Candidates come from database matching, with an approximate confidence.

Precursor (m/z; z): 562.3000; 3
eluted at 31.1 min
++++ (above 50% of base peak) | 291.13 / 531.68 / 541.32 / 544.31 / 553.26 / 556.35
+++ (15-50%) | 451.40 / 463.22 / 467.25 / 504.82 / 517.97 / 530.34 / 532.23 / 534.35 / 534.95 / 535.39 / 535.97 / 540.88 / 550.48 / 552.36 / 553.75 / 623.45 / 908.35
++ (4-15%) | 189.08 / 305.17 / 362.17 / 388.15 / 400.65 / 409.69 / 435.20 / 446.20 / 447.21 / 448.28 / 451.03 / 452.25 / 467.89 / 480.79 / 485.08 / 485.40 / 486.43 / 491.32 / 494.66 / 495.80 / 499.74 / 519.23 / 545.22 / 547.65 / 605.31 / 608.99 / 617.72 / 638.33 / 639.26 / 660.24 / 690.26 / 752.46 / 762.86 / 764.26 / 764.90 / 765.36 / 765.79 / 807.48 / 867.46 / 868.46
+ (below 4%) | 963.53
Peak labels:
mz,ion
400.65,b4-H2O++
409.69,b4++
451.40,y1+
467.25,b5++
531.68,b6++
534.35,y2-H2O+
552.36,y2+
556.35,precursor-H2O+++
623.45,y3+
690.26,b3+
752.46,y4+
867.46,y5+
Likeliest peptide: [TMTpro]-M[Oxidation]HTQDEATK[TMTpro] (prob. 0.99)
Modified residues: a TMTpro tag on the N-terminus, oxidation on M1 and a TMTpro tag on K9; Cleavages seen: 6 of 8; Observed mass: 1683.878 Da

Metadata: The sample originates from Streptomyces formicae. Conditions of this sample: material: whole-cell biomass; medium: SFM agar; time: 5 days growth. Proteins were digested with trypsin. Fragmentation was carried out by CID, with Orbitrap Eclipse as the instrument. Expect fragment mass errors of up to 0.5 m/z.